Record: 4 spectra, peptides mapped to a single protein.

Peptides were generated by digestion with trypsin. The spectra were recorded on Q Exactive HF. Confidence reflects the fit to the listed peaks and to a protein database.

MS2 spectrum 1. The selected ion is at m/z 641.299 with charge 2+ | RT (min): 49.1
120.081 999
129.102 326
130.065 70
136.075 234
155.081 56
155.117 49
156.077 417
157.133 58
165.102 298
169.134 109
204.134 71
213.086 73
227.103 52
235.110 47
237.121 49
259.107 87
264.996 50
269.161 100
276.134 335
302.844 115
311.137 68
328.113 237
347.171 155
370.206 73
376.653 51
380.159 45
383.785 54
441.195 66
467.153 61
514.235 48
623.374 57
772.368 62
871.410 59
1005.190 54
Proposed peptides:
#1 FQAVM[+15.9949]GFDTLH - confident
Annotation: 120.08 -> imm. F, 156.08 -> y_1, 259.11 -> b_2-17, 269.16 -> y_2, 276.13 -> b_2, 347.17 -> b_3, 370.21 -> y_3

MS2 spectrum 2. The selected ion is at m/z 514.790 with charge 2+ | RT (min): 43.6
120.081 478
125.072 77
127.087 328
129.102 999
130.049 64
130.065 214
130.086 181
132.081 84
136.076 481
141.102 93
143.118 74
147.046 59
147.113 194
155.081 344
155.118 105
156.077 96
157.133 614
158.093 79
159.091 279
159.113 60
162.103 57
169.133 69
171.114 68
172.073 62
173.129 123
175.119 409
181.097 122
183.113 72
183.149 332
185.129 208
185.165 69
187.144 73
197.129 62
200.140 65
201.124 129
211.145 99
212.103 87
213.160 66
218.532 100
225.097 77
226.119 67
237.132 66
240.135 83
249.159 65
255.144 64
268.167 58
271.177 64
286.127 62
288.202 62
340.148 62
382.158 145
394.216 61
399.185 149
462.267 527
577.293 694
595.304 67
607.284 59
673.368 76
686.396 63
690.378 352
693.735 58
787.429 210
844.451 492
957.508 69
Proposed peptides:
#1 ALGPIDSSIR - confident
Annotation: 157.13 -> a_2, 158.09 -> y_1-17, 175.12 -> y_1, 185.13 -> b_2, 268.17 -> internal LGP, 271.18 -> y_2-17, 288.20 -> y_2, 394.22 -> y_7(2+), 462.27 -> y_4, 577.29 -> y_5, 690.38 -> y_6, 787.43 -> y_7, 844.45 -> y_8

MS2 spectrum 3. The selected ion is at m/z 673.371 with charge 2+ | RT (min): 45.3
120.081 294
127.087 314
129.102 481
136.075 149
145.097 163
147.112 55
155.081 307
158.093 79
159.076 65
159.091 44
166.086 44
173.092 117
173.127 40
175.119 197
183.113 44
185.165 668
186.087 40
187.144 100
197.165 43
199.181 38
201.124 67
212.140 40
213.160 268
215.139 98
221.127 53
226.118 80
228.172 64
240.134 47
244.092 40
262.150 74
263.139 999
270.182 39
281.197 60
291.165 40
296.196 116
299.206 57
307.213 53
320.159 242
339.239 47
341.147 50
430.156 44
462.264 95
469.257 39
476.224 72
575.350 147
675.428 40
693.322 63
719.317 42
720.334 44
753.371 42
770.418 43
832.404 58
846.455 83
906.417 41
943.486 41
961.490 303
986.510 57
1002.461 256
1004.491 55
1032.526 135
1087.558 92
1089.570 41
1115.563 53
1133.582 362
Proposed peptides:
#1 LVTAS[+27.9949]GDVITVSR - probable
Annotation: 158.09 -> y_1-17, 175.12 -> y_1, 185.17 -> a_2, 213.16 -> b_2, 244.09 -> internal AS[+27.9949]G, 262.15 -> y_2, 296.20 -> b_3-18, 462.26 -> y_4, 575.35 -> y_5, 753.37 -> b_8-18, 846.46 -> y_8, 943.49 -> y_9-18, 961.49 -> y_9, 1032.53 -> y_10, 1115.56 -> y_11-18, 1133.58 -> y_11

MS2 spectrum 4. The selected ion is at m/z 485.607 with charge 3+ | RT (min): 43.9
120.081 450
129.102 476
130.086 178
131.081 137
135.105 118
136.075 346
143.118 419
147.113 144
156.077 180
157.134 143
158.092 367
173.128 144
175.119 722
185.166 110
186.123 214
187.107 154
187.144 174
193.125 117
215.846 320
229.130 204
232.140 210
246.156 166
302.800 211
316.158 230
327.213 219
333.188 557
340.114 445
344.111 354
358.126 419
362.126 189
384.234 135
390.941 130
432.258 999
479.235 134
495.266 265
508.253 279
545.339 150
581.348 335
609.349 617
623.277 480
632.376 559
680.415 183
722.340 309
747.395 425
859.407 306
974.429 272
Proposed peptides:
#1 GIRGPQVDSLVSAR - confident
Annotation: 143.12 -> a_2, 158.09 -> y_1-17, 175.12 -> y_1, 187.11 -> internal VS, 229.13 -> y_2-17, 232.14 -> b_5-18(2+), 246.16 -> y_2, 316.16 -> y_3-17, 327.21 -> b_3, 333.19 -> y_3, 384.23 -> b_4, 432.26 -> y_4, 545.34 -> y_5, 581.35 -> a_6, 609.35 -> b_6, 632.38 -> y_6, 747.40 -> y_7

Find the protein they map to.
FAD-linked oxidoreductase fmqD (fmqD, Q4WLW6, Aspergillus fumigatus).

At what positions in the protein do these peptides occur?
GIRGPQVDSLVSAR (187-200), LVTASGDVITVSR (201-213), ALGPIDSSIR (318-327), FQAVMGFDTLH (440-450).

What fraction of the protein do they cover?
10% of the protein: 48 of 497 residues.